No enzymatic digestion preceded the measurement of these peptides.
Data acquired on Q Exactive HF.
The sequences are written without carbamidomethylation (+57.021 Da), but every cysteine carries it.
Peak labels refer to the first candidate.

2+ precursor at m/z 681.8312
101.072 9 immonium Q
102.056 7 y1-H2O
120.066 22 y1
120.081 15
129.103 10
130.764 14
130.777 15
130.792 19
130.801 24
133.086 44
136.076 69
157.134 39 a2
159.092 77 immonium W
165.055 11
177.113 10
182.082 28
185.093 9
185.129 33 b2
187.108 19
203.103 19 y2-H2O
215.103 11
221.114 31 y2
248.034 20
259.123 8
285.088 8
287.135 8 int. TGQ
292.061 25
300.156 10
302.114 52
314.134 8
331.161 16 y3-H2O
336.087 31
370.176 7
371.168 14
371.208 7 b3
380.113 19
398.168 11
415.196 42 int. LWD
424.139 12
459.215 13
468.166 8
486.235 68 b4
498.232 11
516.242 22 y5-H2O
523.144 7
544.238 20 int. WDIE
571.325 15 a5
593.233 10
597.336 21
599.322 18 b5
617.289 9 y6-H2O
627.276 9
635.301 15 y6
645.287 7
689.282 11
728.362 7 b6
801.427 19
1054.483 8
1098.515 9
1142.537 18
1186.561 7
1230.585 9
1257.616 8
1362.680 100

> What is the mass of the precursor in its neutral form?
Result 1361.648 Da; calc: (m/z − 1.00728) × 2.

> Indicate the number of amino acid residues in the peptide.
12 amino acid residues.

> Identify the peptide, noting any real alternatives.
ALWDIETGQQTT
Match confidence: 99%

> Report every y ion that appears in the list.
y1, y2 and y6.

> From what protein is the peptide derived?
Guanine nucleotide-binding protein G(I)/G(S)/G(T) subunit beta-1 (GNB1, P62873), residues 167 to 178.